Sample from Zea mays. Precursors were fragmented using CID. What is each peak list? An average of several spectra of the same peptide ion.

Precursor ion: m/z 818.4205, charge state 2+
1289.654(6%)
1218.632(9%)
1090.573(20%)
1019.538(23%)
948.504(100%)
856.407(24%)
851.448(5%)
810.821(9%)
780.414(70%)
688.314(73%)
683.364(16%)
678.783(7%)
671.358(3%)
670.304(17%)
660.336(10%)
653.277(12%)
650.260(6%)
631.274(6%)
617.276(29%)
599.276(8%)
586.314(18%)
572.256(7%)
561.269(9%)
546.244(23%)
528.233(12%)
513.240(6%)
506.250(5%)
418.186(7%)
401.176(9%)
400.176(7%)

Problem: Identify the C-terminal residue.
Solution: K (lysine).

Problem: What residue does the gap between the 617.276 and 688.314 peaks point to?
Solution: Taking the difference yields 71.038, in agreement with alanine (A), residue mass 71.037.

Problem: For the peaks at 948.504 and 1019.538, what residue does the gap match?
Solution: Between the peaks lies a gap of 71.034, matching alanine (A), for which the residue mass is 71.037.

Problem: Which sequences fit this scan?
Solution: SSATAQAAPAPPPPSTGK (prob. 99%)

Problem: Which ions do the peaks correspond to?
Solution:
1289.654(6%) y14
1218.632(9%) y13
1090.573(20%) y12
1019.538(23%) y11
948.504(100%) y10
856.407(24%) b10
851.448(5%) y9
810.821(9%) ?
780.414(70%) y8
688.314(73%) b8
683.364(16%) y7
678.783(7%) ?
671.358(3%) ?
670.304(17%) b8-H2O
660.336(10%) ?
653.277(12%) ?
650.260(6%) ?
631.274(6%) ?
617.276(29%) b7
599.276(8%) b7-H2O
586.314(18%) y6
572.256(7%) ?
561.269(9%) ?
546.244(23%) b6
528.233(12%) b6-H2O
513.240(6%) ?
506.250(5%) ?
418.186(7%) b5
401.176(9%) ?
400.176(7%) b5-H2O